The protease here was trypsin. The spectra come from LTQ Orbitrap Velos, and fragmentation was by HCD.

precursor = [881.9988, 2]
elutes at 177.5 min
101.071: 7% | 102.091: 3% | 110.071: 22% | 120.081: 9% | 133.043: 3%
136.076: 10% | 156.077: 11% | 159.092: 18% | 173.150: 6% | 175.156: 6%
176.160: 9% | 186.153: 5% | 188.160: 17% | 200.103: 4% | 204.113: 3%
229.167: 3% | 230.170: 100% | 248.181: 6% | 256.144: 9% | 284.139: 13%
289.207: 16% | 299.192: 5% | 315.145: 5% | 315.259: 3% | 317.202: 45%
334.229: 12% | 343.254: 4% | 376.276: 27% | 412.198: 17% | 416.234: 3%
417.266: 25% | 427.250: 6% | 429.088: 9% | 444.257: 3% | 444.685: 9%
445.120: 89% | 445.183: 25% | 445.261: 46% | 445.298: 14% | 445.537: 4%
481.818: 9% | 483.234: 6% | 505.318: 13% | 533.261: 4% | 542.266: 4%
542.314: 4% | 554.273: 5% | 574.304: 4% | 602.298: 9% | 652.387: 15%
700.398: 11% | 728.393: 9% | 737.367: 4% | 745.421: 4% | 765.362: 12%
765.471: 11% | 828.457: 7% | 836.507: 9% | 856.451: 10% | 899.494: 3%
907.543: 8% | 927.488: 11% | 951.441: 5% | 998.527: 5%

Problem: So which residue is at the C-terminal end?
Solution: K = lysine.

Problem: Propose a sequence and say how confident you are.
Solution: (+229.16)-SQPWQAALFEK(+229.16) (very strong)

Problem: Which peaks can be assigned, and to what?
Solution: Imm-Q 101.071 | Imm-F 120.081 | Imm-W 159.092 | intact tag 230.170 | a1 289.207 | b1 317.202 | y1 376.276 | internal QPW 412.198 | a2 417.266 | b2-H2O 427.250 | b2 445.261 | internal PWQA 483.234 | y2 505.318 | b3 542.314 | internal PWQAA 554.273 | y3 652.387 | a4 700.398 | b4 728.393 | y4 765.471 | a5 828.457 | y5 836.507 | b5 856.451 | a6 899.494 | y6 907.543 | b6 927.488 | b7 998.527

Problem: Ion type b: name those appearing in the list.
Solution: b1, b2, b3, b4, b5, b6 and b7.

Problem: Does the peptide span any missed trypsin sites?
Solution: None.